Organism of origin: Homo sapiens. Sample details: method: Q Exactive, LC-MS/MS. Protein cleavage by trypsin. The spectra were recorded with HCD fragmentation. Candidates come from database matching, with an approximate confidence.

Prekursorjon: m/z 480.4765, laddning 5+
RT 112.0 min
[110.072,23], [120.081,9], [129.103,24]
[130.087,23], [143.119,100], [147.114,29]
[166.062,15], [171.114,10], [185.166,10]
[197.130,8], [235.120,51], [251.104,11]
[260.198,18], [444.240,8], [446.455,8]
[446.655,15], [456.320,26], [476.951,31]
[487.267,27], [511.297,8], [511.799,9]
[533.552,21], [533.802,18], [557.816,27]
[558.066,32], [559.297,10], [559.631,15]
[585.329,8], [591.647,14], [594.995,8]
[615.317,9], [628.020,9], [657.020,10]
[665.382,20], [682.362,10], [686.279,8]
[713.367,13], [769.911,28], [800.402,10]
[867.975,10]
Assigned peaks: 110.072 -> imm(H) | 129.103 -> y1-H2O | 130.087 -> y1-NH3 | 143.119 -> a2 | 147.114 -> y1 | 171.114 -> b2 | 260.198 -> y2 | 446.455 -> y19^5 | 446.655 -> y19^5 M+1 | 456.320 -> y4 | 476.951 -> y12+++ | 665.382 -> y17+++
Best candidate: GIPHLVTHDARTIRYPDPVIK (0.90)
Mass error: +7.5 ppm | Matched intensity: 44% | Bonds covered: 6 of 20